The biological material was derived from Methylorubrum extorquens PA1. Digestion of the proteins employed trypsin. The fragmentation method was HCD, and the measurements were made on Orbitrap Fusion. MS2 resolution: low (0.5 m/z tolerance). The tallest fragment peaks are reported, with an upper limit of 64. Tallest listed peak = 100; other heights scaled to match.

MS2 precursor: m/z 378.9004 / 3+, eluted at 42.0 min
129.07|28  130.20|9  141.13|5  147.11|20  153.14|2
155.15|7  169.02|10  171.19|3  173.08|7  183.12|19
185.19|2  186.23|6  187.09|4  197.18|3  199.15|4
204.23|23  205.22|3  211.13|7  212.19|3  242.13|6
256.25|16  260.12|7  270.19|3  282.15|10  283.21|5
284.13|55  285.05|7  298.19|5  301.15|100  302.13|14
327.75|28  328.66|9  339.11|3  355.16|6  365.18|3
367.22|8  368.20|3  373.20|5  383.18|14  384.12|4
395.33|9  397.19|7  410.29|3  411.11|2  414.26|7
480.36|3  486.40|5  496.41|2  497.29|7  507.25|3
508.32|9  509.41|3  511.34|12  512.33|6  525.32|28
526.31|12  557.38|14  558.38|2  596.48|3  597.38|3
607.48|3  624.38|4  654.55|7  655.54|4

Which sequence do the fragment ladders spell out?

At charge 3+, a precursor m/z of 378.9004 gives a neutral mass of 1133.679 Da.

Take water plus a proton (19.018) as the start and read the y series from the C-terminus:
y1 147.11: +128.09 = K/Q
y2 204.23: +57.12 = G
y3 301.15: +96.92 = P
y4 414.26: +113.11 = L/I
y5 511.34: +97.08 = P
Last y ion to whole peptide (MH+): 623.35 = a stretch of undetermined residues

b ladder, read from the N-terminal end, beginning with a proton (1.007):
b2 242.13: +241.12 = a mass that would fit K/Q + L/I
b4 410.29: +168.16 = a mass that would fit A + P
b5 525.32: +115.03 = D
b6 624.38: +99.06 = V

Reading, N- to C-terminus: <gap 241.12><gap 168.16>DVPLPG(K/Q) (unresolved stretches are given as masses). Leu and Ile weigh the same, so both are written L.

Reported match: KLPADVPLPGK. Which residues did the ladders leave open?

- KL: calculated 241.179, observed 241.12
- PA: calculated 168.090, observed 168.16
Peptide mass: 1133.681 Da (calculated).

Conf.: 0.99
Labelled peaks:
129.07,y1-18
147.11,y1
204.23,y2
242.13,b2
256.25,y5(2+)
284.13,y3-17
301.15,y3
410.29,b4
414.26,y4
508.32,b5-17
509.41,b5-17 iso1
511.34,y5
525.32,b5
526.31,b5 iso1
624.38,b6